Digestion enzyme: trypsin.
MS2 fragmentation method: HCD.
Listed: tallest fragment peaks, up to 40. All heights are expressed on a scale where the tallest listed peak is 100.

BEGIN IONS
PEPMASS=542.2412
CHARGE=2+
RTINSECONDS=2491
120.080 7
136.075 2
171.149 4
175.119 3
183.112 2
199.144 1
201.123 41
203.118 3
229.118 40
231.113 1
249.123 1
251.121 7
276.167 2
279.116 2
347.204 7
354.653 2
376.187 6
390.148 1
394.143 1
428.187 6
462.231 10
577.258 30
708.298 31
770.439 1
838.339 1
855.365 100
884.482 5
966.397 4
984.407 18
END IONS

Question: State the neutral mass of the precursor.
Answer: That works out to 1082.468 Da: (m/z − 1.00728) × 2.

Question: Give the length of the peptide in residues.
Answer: The peptide is 9 residues long.

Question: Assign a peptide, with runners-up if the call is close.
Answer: VEFMDDATR
Match confidence: 99%
Next best: n/a

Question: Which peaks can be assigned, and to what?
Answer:
- 120.08: imm. F
- 175.12: y1+
- 201.12: a2+
- 229.12: b2+
- 251.12: int. FM-CO
- 276.17: y2+
- 279.12: int. FM
- 347.20: y3+
- 354.65: y6++
- 376.19: b3+
- 394.14: int. FMD
- 428.19: y7++
- 462.23: y4+
- 577.26: y5+
- 708.30: y6+
- 838.34: y7-NH3+
- 855.37: y7+
- 966.40: y8-H2O+
- 984.41: y8+